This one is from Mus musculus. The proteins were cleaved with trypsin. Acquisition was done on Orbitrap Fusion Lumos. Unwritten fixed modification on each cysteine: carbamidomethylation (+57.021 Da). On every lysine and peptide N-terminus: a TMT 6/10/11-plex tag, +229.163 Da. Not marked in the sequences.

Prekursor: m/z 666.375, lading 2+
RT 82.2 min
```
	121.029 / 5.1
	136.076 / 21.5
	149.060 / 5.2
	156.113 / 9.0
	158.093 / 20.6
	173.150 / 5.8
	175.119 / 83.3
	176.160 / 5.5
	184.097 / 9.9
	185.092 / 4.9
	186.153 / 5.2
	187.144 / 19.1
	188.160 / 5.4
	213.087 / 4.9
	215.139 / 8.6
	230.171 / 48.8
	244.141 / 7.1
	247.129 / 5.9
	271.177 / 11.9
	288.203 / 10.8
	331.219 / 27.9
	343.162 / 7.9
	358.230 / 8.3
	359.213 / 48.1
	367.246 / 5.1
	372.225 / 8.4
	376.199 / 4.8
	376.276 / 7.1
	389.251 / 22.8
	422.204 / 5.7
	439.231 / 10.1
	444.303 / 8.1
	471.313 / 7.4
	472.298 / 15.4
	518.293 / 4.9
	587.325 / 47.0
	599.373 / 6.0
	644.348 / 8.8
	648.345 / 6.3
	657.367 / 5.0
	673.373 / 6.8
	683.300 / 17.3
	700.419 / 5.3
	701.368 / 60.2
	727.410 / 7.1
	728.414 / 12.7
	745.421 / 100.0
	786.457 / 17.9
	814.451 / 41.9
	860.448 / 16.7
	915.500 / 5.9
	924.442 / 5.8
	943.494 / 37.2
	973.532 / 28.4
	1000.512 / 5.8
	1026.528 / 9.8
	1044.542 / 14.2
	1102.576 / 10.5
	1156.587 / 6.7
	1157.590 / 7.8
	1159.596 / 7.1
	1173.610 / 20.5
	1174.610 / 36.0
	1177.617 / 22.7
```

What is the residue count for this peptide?
Length: 10 residues.

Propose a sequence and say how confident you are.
{"EIDGGLETLR": "99%"}

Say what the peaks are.
175.119 (y1); 288.203 (y2); 389.251 (y3); 518.293 (y4); 745.421 (y7); 860.448 (y8); 973.532 (y9); 359.213 (b1); 472.298 (b2); 587.325 (b3); 644.348 (b4); 701.368 (b5); 814.451 (b6); 943.494 (b7); 1044.542 (b8); 158.093 (y1-NH3); 271.177 (y2-NH3); 372.225 (y3-NH3); 727.410 (y7-H2O); 1026.528 (b8-H2O); 331.219 (a1); 444.303 (a2); 673.373 (a5); 786.457 (a6); 915.500 (a7); 657.367 (prec-H2O++); 187.144 (TL-CO internal); 215.139 (TL internal); 343.162 (IDGG internal); 230.171 (intact tag)

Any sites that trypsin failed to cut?
Zero.